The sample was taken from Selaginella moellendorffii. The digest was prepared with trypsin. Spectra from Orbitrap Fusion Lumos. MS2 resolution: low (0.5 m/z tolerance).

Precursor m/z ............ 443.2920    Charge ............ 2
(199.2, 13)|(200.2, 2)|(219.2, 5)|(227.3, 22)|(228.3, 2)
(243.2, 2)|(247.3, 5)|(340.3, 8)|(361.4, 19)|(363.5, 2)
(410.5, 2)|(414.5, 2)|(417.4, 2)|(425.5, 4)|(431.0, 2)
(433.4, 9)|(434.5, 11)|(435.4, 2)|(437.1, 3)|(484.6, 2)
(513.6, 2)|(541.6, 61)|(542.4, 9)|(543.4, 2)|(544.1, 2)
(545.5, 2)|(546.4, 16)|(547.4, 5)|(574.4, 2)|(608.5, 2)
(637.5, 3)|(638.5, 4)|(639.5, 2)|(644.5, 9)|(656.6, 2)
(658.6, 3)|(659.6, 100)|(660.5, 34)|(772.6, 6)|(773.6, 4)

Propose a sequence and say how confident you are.
1. ILLIQASK [almost certain]

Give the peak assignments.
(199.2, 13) a2|(200.2, 2) unknown|(219.2, 5) unknown|(227.3, 22) b2|(228.3, 2) unknown
(243.2, 2) unknown|(247.3, 5) unknown|(340.3, 8) b3|(361.4, 19) unknown|(363.5, 2) unknown
(410.5, 2) unknown|(414.5, 2) unknown|(417.4, 2) unknown|(425.5, 4) a4|(431.0, 2) unknown
(433.4, 9) y4|(434.5, 11) prec-H2O^2|(435.4, 2) unknown|(437.1, 3) unknown|(484.6, 2) unknown
(513.6, 2) unknown|(541.6, 61) unknown|(542.4, 9) unknown|(543.4, 2) unknown|(544.1, 2) unknown
(545.5, 2) unknown|(546.4, 16) y5|(547.4, 5) y5+i|(574.4, 2) unknown|(608.5, 2) unknown
(637.5, 3) unknown|(638.5, 4) unknown|(639.5, 2) unknown|(644.5, 9) unknown|(656.6, 2) unknown
(658.6, 3) unknown|(659.6, 100) y6|(660.5, 34) y6+i|(772.6, 6) y7|(773.6, 4) unknown